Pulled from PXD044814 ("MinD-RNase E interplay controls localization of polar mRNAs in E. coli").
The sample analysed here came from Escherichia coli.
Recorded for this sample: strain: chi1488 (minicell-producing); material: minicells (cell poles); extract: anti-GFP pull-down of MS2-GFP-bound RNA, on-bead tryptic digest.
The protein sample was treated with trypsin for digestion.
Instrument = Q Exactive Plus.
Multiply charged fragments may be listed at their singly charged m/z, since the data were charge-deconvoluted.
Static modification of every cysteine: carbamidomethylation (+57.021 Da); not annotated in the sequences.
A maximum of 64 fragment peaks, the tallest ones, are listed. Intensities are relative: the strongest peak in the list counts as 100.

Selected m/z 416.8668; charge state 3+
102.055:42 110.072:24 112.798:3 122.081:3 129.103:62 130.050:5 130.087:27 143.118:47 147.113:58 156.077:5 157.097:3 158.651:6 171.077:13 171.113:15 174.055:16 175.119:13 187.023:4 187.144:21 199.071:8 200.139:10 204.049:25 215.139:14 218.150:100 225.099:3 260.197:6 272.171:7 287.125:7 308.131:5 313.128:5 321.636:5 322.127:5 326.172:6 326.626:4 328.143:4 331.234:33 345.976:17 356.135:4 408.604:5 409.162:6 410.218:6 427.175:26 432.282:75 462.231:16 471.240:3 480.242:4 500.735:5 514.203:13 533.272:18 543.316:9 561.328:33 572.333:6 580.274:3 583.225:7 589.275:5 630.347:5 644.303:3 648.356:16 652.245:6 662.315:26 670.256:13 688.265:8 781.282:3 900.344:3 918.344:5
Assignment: AW(diox)HSSSETIAK
Chance of being right: 90%
Other possibilities: -
Formula: C53H81N15O20
Protein: Alkyl hydroperoxide reductase C (ahpC, P0AE10)
Position in protein: 81-91
Matched peaks: 218.150 y2, 432.282 y4, 129.103 y1-H2O, 147.113 y1, 102.055 imm E, 561.328 y5, 331.234 y3, 130.087 y1-NH3, 427.175 b3, 110.072 imm H, 187.144 internal TI-CO, 648.356 y6, 215.139 internal TI, 514.203 b4, 670.256 b6-H2O, 200.139 y2-H2O, 543.316 y5-H2O, 688.265 b6, 583.225 b5-H2O, 409.162 b7²⁺, 589.275 y10²⁺, 630.347 y6-H2O, 918.344 b8, 480.242 y9²⁺, 328.143 internal W(diox)H-CO, 356.135 internal W(diox)H, 580.274 y10-H2O²⁺, 471.240 y9-H2O²⁺, 900.344 b8-H2O, 225.099 internal HS